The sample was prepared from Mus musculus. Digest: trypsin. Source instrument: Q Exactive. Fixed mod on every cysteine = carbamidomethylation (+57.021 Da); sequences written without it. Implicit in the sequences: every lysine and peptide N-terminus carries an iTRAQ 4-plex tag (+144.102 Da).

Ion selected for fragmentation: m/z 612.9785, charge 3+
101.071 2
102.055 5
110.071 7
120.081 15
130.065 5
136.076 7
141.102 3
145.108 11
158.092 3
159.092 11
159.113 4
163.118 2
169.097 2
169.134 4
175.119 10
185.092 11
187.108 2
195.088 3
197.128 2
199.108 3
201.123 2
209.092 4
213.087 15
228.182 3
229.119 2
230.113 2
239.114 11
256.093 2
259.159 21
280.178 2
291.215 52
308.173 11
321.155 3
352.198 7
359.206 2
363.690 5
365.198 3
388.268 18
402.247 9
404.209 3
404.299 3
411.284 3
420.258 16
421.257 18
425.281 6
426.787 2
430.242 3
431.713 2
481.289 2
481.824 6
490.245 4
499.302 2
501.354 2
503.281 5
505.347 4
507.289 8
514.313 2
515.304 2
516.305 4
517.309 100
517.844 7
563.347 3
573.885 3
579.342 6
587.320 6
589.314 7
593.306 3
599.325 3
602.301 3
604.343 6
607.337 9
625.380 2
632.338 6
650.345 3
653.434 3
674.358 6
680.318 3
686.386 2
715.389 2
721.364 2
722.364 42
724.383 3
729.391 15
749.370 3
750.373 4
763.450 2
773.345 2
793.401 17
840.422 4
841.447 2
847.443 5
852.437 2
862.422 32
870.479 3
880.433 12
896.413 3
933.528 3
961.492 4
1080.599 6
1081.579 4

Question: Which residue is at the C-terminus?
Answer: That is lysine (K).

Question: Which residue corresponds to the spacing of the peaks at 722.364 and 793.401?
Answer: They sit 71.037 apart, and that matches alanine (A) (residue mass 71.037).

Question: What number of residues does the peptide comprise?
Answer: Number of residues: 13.

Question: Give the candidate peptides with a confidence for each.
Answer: {"YLWDASVEPDPEK": "99%"}

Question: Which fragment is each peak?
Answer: imm E at 102.055 | imm Y at 136.076 | tag ion at 145.108 | imm W at 159.092 | int(SV-CO) at 159.113 | int(SV-H2O) at 169.097 | int(PD-CO) at 185.092 | int(SV) at 187.108 | int(VE-CO) at 201.123 | int(PD) at 213.087 | int(VE) at 229.119 | y3²⁺ at 259.159 | a1 at 280.178 | y1 at 291.215 | b1 at 308.173 | y5²⁺ at 365.198 | y2-H2O at 402.247 | y2 at 420.258 | b2 at 421.257 | y3-H2O at 499.302 | y3 at 517.309 | a3 at 579.342 | b3 at 607.337 | y4 at 632.338 | b4 at 722.364 | y5 at 729.391 | b5 at 793.401 | y6-H2O at 840.422 | a6 at 852.437 | b6-H2O at 862.422 | b6 at 880.433 | b7-H2O at 961.492

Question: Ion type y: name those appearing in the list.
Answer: y1, y2, y3, y4 and y5.

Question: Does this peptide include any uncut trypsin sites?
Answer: The peptide contains none.

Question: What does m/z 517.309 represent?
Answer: m/z 517.309 = y3; the last 3 residues (PEK), charge 1+.